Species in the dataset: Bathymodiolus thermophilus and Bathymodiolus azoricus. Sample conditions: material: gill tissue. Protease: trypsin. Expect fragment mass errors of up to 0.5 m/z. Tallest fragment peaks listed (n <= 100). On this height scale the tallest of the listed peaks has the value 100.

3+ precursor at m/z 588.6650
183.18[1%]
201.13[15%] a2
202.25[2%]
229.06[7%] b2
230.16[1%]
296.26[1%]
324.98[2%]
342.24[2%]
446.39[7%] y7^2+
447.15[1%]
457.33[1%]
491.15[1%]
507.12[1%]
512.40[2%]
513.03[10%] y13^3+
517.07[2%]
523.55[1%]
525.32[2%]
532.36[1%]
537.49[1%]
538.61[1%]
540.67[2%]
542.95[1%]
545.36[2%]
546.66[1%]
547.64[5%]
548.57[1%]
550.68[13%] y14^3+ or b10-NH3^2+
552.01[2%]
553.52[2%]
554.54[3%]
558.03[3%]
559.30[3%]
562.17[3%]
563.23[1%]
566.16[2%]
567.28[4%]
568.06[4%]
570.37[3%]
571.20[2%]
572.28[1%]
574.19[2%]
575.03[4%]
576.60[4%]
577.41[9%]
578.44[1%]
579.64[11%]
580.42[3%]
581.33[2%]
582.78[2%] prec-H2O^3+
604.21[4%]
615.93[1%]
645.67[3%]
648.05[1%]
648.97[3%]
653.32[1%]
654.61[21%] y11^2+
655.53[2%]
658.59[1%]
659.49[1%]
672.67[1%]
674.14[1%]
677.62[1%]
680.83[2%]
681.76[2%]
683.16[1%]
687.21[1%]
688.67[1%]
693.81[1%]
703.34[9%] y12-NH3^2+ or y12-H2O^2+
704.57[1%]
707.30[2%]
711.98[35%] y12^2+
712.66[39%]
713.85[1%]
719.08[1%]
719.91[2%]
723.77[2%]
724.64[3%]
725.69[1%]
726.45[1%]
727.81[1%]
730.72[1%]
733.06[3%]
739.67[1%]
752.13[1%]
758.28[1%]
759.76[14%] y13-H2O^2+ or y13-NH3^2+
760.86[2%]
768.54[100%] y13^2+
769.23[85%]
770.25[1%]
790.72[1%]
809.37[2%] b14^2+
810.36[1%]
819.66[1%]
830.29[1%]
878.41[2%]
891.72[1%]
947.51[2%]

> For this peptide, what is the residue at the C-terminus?
Lysine, symbol K.

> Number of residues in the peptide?
It has 15 residues.

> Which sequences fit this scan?
DLLDTISDKDKIIFK
How sure: 99%
Other contenders: none

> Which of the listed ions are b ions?
b2 and b14.

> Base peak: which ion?
m/z 768.54 = y13^2+; the last 13 residues (LDTISDKDKIIFK), charge 2+.

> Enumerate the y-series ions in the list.
y7, y11, y12 and y13.

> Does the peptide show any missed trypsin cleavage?
Missed sites: 2, after K9 and K11.